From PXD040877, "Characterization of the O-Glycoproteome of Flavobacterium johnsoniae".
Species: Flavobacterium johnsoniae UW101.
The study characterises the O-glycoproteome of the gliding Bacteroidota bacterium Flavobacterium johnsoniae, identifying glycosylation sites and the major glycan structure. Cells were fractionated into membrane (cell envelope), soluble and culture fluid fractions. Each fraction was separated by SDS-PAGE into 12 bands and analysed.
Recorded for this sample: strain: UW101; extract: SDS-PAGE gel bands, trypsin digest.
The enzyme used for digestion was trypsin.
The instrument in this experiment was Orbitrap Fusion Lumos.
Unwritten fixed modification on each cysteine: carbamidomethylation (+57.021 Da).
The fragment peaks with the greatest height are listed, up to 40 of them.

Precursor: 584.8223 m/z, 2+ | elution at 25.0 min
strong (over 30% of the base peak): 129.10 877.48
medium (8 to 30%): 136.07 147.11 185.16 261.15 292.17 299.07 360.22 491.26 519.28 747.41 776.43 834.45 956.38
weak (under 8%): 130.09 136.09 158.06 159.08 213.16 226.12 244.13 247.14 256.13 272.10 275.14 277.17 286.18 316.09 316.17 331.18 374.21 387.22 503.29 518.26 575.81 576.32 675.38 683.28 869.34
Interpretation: YKTTALMVNK
Certainty: almost certain, 99%
Other contenders: none
Mods: none
Chemical formula: C52H89N13O15S
Mass error: -1.8 ppm
Cleavages seen: 8 of 9
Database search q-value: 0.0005
From protein: Aminopeptidase (Fjoh_1152, A5FKT5)
Location: 376-385
Species: Flavobacterium johnsoniae
Order not fixed by the main ion series: A5-L6
Annotated peaks: [(129.10, "y1-H2O"), (877.48, "y8"), (292.17, "b2"), (261.15, "y2"), (136.07, "Y immonium"), (776.43, "y7"), (147.11, "y1"), (491.26, "y4"), (360.22, "y3"), (675.38, "y6"), (316.17, "internal ALM"), (244.13, "y2-NH3"), (286.18, "internal TAL"), (130.09, "y1-NH3"), (503.29, "y9^2"), (275.14, "b2-NH3"), (387.22, "internal TTAL")]